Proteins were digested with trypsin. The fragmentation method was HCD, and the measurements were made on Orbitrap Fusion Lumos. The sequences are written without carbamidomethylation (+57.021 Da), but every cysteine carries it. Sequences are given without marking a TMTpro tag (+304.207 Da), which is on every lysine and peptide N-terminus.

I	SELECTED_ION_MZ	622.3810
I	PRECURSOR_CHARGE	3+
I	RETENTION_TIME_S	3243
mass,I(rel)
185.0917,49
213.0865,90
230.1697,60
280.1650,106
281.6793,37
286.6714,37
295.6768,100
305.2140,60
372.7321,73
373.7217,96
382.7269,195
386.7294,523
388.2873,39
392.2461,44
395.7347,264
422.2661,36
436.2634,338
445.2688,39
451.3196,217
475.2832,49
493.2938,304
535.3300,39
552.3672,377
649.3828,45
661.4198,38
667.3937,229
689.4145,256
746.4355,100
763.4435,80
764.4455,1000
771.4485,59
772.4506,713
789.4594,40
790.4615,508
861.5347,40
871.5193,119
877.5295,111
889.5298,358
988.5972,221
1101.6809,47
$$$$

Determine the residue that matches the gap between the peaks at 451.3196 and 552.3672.
The residue mass of threonine (T) is 101.0477, which matches the gap of 101.0476.

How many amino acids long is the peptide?
Its length is 12 residues.

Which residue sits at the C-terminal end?
Lysine (K).

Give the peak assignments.
185.0917 -> PD-CO internal, 213.0865 -> PD internal, 305.2140 -> cleaved tag, 373.7217 -> y4-H2O 2+, 382.7269 -> y4 2+, 392.2461 -> b1, 451.3196 -> y1, 475.2832 -> b2-H2O, 493.2938 -> b2, 552.3672 -> y2, 649.3828 -> y3-H2O, 661.4198 -> a4, 667.3937 -> y3, 689.4145 -> b4, 746.4355 -> y4-H2O, 764.4455 -> y4, 772.4506 -> b5-H2O, 790.4615 -> b5, 861.5347 -> a6, 871.5193 -> b6-H2O, 877.5295 -> y5, 889.5298 -> b6, 988.5972 -> b7, 1101.6809 -> b8

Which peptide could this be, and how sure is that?
STPVTVVLPDTK, 0.99

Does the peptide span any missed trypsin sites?
Zero missed sites.

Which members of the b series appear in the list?
b1, b2, b4, b5, b6, b7 and b8.